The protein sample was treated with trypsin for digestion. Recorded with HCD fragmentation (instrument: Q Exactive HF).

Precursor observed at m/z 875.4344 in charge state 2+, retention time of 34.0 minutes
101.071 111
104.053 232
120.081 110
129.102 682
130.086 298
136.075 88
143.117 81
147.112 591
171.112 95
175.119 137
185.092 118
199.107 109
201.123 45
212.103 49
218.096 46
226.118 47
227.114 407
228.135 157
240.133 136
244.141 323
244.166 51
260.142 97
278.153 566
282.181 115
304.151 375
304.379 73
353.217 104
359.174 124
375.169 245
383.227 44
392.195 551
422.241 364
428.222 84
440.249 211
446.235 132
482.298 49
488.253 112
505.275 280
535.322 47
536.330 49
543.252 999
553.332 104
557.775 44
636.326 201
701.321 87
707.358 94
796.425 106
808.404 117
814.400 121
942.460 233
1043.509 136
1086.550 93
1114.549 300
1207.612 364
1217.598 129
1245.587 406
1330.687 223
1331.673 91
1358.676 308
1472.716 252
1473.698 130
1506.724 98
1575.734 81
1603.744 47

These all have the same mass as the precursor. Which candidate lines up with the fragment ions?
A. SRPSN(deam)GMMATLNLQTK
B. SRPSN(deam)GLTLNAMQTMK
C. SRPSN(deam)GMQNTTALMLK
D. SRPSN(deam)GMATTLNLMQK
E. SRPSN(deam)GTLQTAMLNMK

It's E: SRPSN(deam)GTLQTAMLNMK. Ion types: b and y; matched: 7 for A, 10 for B, 7 for C, 7 for D and 22 for E.

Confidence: 0.99
Fragment ions:
* 147.112 = y1+
* 278.153 = y2+
* 392.195 = y3+
* 505.275 = y4+
* 636.326 = y5+
* 707.358 = y6+
* 808.404 = y7+
* 1207.612 = y11+
* 1506.724 = y14+
* 244.141 = b2+
* 428.222 = b4+
* 543.252 = b5+
* 701.321 = b7+
* 814.400 = b8+
* 942.460 = b9+
* 1043.509 = b10+
* 1114.549 = b11+
* 557.775 = b11++
* 1245.587 = b12+
* 1358.676 = b13+
* 1472.716 = b14+
* 1603.744 = b15+
* 129.102 = y1-H2O+
* 130.086 = y1-NH3+
* 260.142 = y2-H2O+
* 375.169 = y3-NH3+
* 488.253 = y4-NH3+
* 227.114 = b2-NH3+
* 1086.550 = a11+
* 1217.598 = a12+
* 185.092 = internal PS
* 228.135 = internal LN
* 359.174 = internal MLN
* 101.071 = immonium Q
* 104.053 = immonium M